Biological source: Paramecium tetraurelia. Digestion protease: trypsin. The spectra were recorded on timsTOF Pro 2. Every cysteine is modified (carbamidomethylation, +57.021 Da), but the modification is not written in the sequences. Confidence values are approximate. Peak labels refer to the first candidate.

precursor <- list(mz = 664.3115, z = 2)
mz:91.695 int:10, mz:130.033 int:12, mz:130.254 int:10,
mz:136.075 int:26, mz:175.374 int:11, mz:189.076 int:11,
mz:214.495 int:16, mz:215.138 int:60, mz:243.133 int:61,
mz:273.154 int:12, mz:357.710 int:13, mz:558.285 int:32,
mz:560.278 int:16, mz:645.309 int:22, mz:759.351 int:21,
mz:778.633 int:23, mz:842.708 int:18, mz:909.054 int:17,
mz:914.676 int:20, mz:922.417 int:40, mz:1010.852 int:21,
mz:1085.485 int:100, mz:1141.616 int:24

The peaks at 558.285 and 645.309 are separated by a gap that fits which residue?
Gap of 87.024 observed, consistent with residue mass 87.032 for serine (S).

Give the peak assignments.
m/z 558.29: y5
m/z 645.31: y6 +S
m/z 759.35: y7 +N
m/z 922.42: y8 +Y
m/z 1085.49: y9 +Y
m/z 243.13: b2 +IE
m/z 215.14: a2
m/z 136.08: Y immonium

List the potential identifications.
1) IEYYNSPQADK, probability 99%